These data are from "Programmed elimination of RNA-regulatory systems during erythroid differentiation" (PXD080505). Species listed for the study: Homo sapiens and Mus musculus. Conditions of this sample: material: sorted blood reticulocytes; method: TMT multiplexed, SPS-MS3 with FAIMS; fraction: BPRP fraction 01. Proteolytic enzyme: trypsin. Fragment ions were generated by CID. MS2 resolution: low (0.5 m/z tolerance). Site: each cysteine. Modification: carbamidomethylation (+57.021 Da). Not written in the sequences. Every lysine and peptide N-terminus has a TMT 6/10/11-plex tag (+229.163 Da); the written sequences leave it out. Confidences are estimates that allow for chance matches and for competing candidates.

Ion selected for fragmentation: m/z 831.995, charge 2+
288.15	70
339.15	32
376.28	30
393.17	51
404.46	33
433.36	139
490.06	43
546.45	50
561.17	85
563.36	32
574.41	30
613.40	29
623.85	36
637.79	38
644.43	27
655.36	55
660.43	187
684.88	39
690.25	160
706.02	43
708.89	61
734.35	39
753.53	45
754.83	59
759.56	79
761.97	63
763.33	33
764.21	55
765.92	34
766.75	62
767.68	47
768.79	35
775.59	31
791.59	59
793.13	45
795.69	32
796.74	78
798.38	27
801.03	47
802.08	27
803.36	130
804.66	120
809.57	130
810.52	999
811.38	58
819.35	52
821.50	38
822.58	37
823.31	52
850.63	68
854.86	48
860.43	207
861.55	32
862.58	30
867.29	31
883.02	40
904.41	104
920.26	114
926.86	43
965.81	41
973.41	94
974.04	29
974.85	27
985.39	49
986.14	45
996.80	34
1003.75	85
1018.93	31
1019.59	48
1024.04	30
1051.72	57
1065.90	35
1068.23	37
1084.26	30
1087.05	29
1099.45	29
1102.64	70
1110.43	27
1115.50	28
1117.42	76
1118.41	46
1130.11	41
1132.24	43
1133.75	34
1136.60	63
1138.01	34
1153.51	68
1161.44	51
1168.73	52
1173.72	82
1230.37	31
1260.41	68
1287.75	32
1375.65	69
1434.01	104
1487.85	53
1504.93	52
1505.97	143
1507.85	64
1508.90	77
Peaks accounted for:
- 376.28: y(1) +K
- 433.36: y(2) +G
- 546.45: y(3) +L
- 660.43: y(4) +N
- 759.56: y(5) +V
- 860.43: y(6) +T
- 973.41: y(7) +I
- 1102.64: y(8) +E
- 1173.72: y(9) +A
- 490.06: b(2) +PY
- 561.17: b(3) +A
- 690.25: b(4) +E
- 803.36: b(5) +I
- 904.41: b(6) +T
- 1003.75: b(7) +V
- 1117.42: b(8) +N
- 1287.75: b(10) +LG
- 985.39: b(7)-H2O
- 1099.45: b(8)-H2O
- 861.55: y(6) 13C
- 1118.41: b(8) 13C
Leading candidate: PYAEITVNLGK
Confidence: 99%
Mods: only the fixed ones; Formula: C71[13C]8H129N15[15N]2O21; Calculated mass: 1661.9758 Da; Explained intensity: 27%; Backbone bonds with an ion: 9 of 10; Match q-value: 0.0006; Neutral mass: 1661.975 Da; Order not shown by the fragments: P1-Y2